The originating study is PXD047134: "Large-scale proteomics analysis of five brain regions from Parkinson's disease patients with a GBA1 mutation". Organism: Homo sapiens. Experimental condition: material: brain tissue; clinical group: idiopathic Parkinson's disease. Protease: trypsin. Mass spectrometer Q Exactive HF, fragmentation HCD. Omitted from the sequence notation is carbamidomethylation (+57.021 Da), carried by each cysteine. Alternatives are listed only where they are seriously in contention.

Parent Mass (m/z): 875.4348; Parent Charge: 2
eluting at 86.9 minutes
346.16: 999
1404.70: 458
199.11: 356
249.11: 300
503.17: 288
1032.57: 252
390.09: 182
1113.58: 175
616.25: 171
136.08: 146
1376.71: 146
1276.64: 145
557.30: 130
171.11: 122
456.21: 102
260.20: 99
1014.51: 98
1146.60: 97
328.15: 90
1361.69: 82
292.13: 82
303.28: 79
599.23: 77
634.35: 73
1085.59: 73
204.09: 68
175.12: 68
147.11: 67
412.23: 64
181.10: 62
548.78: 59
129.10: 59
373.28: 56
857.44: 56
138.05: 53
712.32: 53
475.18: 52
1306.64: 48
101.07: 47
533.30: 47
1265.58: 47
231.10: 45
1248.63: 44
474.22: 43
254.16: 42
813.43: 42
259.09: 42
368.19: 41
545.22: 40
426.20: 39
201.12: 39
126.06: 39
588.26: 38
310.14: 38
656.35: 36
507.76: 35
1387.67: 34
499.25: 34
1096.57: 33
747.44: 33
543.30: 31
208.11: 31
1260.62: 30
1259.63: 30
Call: EVNTCNPSTITGTLSR (prob. 85%)
Molecular formula: C70H120N22O28S
Explained intensity: 11%
Cleavages seen: 7 of 15
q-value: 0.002
From protein: Adhesion G protein-coupled receptor B2 (ADGRB2, O60241)
Species: Homo sapiens
Order not fixed by the main ion series: E1-T4, P7-T9, G12-S15
Fragment ions:
y1	175.12
y5	533.30
y6	634.35
y7	747.44
y10	1032.57
y11	1146.60
y12	1306.64
b4-18	426.20
a2	201.12